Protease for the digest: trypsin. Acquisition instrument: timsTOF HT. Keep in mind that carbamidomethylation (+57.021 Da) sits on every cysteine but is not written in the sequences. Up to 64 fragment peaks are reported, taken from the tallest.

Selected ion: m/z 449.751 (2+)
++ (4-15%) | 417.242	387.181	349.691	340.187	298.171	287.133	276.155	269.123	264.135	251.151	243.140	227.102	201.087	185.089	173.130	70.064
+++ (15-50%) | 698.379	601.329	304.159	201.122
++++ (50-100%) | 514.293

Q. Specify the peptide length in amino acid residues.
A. It has 8 residues.

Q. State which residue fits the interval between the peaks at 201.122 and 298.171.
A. Here the gap is 97.049, a match for proline (P) with its residue mass of 97.053.

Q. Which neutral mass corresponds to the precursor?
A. Computed: 897.487 Da. Method: (m/z − 1.00728) × 2.

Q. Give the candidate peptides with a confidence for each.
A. {"SLPSPIER": "99%"}

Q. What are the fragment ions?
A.
m/z 70.064: Imm-P
m/z 173.130: a2
m/z 185.089: PS internal
m/z 201.122: b2
m/z 287.133: y2-NH3
m/z 298.171: b3
m/z 304.159: y2
m/z 349.691: y6++
m/z 417.242: y3
m/z 514.293: y4
m/z 601.329: y5
m/z 698.379: y6

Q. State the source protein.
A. Ig-like domain-containing protein (A0ABI7Y1J8, Felis catus), residues 349 to 356; it is shared, with other genes numbering 14.